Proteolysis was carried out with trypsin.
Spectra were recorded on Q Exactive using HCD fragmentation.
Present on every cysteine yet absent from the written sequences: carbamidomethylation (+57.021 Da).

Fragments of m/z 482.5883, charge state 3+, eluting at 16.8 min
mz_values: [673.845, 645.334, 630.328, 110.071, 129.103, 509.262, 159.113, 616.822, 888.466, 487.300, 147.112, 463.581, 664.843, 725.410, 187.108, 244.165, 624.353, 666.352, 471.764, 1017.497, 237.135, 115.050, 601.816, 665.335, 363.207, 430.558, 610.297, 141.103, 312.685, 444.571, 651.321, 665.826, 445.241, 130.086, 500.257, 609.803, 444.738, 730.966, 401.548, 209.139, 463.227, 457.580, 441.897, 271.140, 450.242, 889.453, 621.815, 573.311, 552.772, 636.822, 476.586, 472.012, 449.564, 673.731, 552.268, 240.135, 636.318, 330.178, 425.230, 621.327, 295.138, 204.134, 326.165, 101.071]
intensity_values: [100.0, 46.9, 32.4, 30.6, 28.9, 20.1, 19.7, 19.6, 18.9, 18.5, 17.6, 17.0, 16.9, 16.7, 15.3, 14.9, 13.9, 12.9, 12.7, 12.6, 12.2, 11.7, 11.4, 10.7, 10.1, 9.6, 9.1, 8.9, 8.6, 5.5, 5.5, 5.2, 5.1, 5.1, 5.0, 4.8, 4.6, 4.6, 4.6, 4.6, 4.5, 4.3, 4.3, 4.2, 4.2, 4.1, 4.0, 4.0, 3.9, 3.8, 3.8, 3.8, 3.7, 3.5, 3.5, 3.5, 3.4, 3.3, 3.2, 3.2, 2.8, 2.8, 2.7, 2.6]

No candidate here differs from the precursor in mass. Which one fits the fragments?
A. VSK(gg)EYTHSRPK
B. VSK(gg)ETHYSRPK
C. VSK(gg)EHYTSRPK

Option A. b and y ions matched to peaks: 14 for A, 11 for B and 10 for C.

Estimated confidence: 0.99
Fragment assignments: H immonium (110.071), y1-H2O (129.103), y1-NH3 (130.086), y1 (147.112), a2 (159.113), b2 (187.108), y2 (244.165), y5++ (312.685), int. SK(gg) (330.178), y6++ (363.207), y7++ (444.738), y7++ 13C (445.241), y10+++ (449.564), parent-H2O+++ (476.586), y4 (487.300), y8-H2O++ (500.257), y8++ (509.262), y9-H2O++ (621.327), y9-NH3++ (621.815), y5 (624.353), y9++ (630.328), y10-H2O++ (664.843), y10-NH3++ (665.335), y10++ (673.845), y6 (725.410), y7 (888.466), y8 (1017.497)